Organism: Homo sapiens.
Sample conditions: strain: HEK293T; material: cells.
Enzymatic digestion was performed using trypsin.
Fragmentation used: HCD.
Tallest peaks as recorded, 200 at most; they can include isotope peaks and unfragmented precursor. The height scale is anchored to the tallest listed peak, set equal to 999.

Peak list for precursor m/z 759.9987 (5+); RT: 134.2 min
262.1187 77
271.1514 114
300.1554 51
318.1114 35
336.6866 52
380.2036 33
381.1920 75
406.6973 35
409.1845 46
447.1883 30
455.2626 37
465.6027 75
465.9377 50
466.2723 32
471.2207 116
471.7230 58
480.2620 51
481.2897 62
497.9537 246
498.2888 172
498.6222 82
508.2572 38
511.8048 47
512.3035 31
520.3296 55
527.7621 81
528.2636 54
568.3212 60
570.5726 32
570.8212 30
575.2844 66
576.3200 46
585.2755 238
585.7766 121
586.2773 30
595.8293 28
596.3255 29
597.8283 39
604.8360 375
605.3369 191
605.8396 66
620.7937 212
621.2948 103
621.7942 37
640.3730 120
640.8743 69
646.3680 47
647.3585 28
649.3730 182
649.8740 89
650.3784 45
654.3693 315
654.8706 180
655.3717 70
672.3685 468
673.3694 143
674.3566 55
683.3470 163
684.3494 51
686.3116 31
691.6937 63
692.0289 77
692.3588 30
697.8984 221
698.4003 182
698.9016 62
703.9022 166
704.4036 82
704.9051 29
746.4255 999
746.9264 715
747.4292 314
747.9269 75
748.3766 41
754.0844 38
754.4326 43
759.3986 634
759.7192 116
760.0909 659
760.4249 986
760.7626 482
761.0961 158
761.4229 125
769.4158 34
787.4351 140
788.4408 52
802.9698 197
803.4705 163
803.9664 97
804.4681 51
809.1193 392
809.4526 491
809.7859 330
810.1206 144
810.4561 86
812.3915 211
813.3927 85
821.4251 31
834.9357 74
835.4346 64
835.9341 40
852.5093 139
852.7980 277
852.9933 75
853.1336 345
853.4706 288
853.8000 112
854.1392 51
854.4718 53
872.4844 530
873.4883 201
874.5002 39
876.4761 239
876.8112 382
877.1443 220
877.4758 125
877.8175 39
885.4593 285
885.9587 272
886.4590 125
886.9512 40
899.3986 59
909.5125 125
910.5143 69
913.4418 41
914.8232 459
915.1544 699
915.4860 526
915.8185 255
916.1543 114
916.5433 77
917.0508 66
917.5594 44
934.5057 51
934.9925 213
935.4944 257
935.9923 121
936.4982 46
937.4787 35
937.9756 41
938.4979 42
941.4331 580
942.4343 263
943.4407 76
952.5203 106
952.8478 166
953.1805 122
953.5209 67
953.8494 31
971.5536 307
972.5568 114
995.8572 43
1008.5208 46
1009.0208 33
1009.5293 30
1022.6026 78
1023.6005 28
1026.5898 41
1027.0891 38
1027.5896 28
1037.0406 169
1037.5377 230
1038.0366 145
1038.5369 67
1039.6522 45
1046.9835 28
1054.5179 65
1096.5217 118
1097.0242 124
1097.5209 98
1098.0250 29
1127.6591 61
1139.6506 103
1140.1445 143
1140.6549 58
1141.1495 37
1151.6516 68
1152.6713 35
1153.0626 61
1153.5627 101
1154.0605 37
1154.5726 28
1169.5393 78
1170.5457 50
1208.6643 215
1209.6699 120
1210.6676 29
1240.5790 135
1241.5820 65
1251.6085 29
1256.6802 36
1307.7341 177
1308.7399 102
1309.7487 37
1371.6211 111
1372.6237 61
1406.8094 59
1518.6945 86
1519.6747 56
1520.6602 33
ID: NRPLSDEELDAMFPEGYKVLPPPAGYVPIRTPAR
P(correct): 99%
Could also be: none
Mods: none | Monoisotopic mass: 3794.9454 Da | Intensity explained: 55% | Bonds covered: 18 of 33 | Protein match: Splicing factor 3B subunit 1 (SF3B1, O75533) | Protein's organism: Homo sapiens | Neutral mass: 3794.957 Da
Peak annotations:
271.1514 b2
300.1554 internal LDA
318.1114 internal DAM
406.6973 b7²⁺
447.1883 internal PEGY
465.6027 y13³⁺
465.9377 y13³⁺ isotope
466.2723 y13³⁺ 2nd isotope
471.2207 b8²⁺
471.7230 b8²⁺ isotope
481.2897 b4
497.9537 y14³⁺
498.2888 y14³⁺ isotope
498.6222 y14³⁺ 2nd isotope
527.7621 b9²⁺
528.2636 b9²⁺ isotope
568.3212 b5
575.2844 internal PEGYK
585.2755 b10²⁺
585.7766 b10²⁺ isotope
586.2773 b10²⁺ 2nd isotope
620.7937 b11²⁺
621.2948 b11²⁺ isotope
621.7942 b11²⁺ 2nd isotope
640.3730 y12-H2O²⁺
640.8743 y12-H2O²⁺ isotope
649.3730 y12²⁺
649.8740 y12²⁺ isotope
650.3784 y12²⁺ 2nd isotope
683.3470 b6
684.3494 b6 isotope
686.3116 b12²⁺
697.8984 y13²⁺
698.4003 y13²⁺ isotope
698.9016 y13²⁺ 2nd isotope
746.4255 y14²⁺
746.9264 y14²⁺ isotope
747.4292 y14²⁺ 2nd isotope
747.9269 y14²⁺ 3rd isotope
802.9698 y15²⁺
803.4705 y15²⁺ isotope
803.9664 y15²⁺ 2nd isotope
804.4681 y15²⁺ 3rd isotope
809.1193 y22³⁺
809.4526 y22³⁺ isotope
809.7859 y22³⁺ 2nd isotope
810.1206 y22³⁺ 3rd isotope
812.3915 b7
813.3927 b7 isotope
852.5093 y16²⁺
852.7980 y23³⁺
853.1336 y23³⁺ isotope
853.4706 y23³⁺ 2nd isotope
853.8000 y23³⁺ 3rd isotope
876.4761 y24³⁺
876.8112 y24³⁺ isotope
877.1443 y24³⁺ 2nd isotope
877.4758 y24³⁺ 3rd isotope
913.4418 a8
914.8232 y25³⁺
915.1544 y25³⁺ isotope
915.4860 y25³⁺ 2nd isotope
915.8185 y25³⁺ 3rd isotope
916.5433 y17²⁺
917.0508 y17²⁺ isotope
917.5594 y17²⁺ 2nd isotope
941.4331 b8
942.4343 b8 isotope
943.4407 b8 2nd isotope
952.5203 y26³⁺
952.8478 y26³⁺ isotope
953.1805 y26³⁺ 2nd isotope
953.5209 y26³⁺ 3rd isotope
1026.5898 y19²⁺
1027.0891 y19²⁺ isotope
1027.5896 y19²⁺ 2nd isotope
1046.9835 b18²⁺
1054.5179 b9
1096.5217 b19²⁺
1097.0242 b19²⁺ isotope
1097.5209 b19²⁺ 2nd isotope
1098.0250 b19²⁺ 3rd isotope
1139.6506 y21²⁺
1140.1445 y21²⁺ isotope
1140.6549 y21²⁺ 2nd isotope
1141.1495 y21²⁺ 3rd isotope
1153.0626 b20²⁺
1153.5627 b20²⁺ isotope
1154.0605 b20²⁺ 2nd isotope
1169.5393 b10
1170.5457 b10 isotope
1240.5790 b11
1241.5820 b11 isotope
1371.6211 b12
1372.6237 b12 isotope
1518.6945 b13